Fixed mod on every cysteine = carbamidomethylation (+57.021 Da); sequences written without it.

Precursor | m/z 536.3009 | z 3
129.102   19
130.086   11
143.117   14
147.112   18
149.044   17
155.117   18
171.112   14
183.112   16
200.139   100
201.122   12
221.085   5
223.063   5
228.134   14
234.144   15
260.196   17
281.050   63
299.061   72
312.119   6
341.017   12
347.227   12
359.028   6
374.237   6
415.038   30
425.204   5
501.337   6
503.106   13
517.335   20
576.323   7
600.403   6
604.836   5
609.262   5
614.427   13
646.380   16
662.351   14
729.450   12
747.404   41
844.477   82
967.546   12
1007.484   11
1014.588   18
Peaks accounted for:
y14(2+) 747.40
y1-H2O 129.10
y9 1014.59
y1 147.11
y2 260.20
a2 143.12
b2 171.11
y12(2+) 662.35
y1-NH3 130.09
b10 1007.48
y10(2+) 576.32
y5 600.40
y3 374.24
y11(2+) 604.84
Putative IDs:
1. LGLDGHGEIDILNLK (very likely)
Elemental formula: C71H119N19O23
Mass error: +5.1 ppm
Bonds covered: 10 of 14
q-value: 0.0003
Protein match: Uncharacterized protein YyaQ (yyaQ, P37507)
Protein positions: 52-66
Species: Bacillus subtilis
Order taken from the database: G7-D10

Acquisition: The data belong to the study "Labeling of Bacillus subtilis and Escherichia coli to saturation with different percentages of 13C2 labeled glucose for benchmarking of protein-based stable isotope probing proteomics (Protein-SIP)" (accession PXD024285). The study's record names Escherichia coli and Bacillus subtilis subsp. subtilis 6051-HGW. Conditions of this sample: strain: ATCC 6051; material: cells; medium: Bacillus minimal medium with glucose; treatment: glucose-2-13C labeling; dose: 0% 13C2 glucose (natural abundance). Enzyme used for proteolysis: trypsin. Setup: Q Exactive Plus, HCD.